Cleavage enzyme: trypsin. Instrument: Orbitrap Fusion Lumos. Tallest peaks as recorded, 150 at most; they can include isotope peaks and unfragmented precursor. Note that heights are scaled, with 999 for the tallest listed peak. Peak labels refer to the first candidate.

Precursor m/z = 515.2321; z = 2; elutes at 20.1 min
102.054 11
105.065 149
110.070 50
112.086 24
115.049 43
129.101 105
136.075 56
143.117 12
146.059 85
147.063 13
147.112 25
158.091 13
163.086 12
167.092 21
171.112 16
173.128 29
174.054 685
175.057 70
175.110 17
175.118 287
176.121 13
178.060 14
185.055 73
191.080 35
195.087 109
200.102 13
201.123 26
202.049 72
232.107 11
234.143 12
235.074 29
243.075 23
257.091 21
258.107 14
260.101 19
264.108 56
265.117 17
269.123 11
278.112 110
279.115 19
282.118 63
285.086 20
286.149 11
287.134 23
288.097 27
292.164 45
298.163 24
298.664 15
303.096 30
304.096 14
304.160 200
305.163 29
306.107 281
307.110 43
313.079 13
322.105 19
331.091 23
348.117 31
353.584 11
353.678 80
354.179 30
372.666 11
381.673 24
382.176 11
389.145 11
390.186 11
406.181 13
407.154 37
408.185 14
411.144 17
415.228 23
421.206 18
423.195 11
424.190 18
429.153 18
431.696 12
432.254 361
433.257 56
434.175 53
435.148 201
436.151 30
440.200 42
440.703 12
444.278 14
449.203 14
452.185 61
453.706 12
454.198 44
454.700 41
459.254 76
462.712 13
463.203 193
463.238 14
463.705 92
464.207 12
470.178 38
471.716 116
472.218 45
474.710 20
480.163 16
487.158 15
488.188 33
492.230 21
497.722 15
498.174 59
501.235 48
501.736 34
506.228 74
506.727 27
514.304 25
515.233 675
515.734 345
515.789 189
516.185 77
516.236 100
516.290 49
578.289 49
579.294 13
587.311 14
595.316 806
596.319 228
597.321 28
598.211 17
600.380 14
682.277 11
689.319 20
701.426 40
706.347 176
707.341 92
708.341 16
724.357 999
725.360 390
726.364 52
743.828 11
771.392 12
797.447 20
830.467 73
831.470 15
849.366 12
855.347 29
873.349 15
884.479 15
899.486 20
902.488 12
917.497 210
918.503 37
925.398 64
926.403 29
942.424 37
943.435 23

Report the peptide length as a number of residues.
It has 7 residues.

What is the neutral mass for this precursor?
The expression (m/z − 1.00728) × 2 evaluates to 1028.450 Da.

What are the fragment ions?
imm(E) 102.05
imm(R-NH3) 112.09
imm(Y) 136.08
y1-NH3+ 158.09
y1+ 175.12
y1+ isotope 176.12
a2+ 278.11
a2+ isotope 279.12
y2-H2O+ 286.15
y2-NH3+ 287.13
b2-H2O+ 288.10
internal YK 292.16
y4++ 298.16
y4++ isotope 298.66
y2+ 304.16
y2+ isotope 305.16
b2+ 306.11
b2+ isotope 307.11
internal W(+31.99)E 348.12
y5-H2O++ 353.68
y5-H2O++ isotope 354.18
a3+ 407.15
y3-NH3+ 415.23
internal EYK 421.21
y3+ 432.25
y3+ isotope 433.26
b3+ 435.15
b3+ isotope 436.15
y6-H2O++ 462.71
y6-NH3++ 463.20
y6-NH3++ isotope 463.71
y6-NH3++ 2nd isotope 464.21
y6++ 471.72
y6++ isotope 472.22
parent-H2O++ 506.23
parent-H2O++ isotope 506.73
parent++ 515.23
parent++ isotope 515.73
parent++ 2nd isotope 516.24
y4-NH3+ 578.29
y4-NH3+ isotope 579.29
y4+ 595.32
y4+ isotope 596.32
y4+ 2nd isotope 597.32
b4+ 598.21
y5-H2O+ 706.35
y5+ 724.36
y5+ isotope 725.36
y5+ 2nd isotope 726.36
b6+ 855.35
y6-NH3+ 925.40
y6-NH3+ isotope 926.40
y6+ 942.42
y6+ isotope 943.44

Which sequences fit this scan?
{"SW(+31.99)EYKER": "90%"}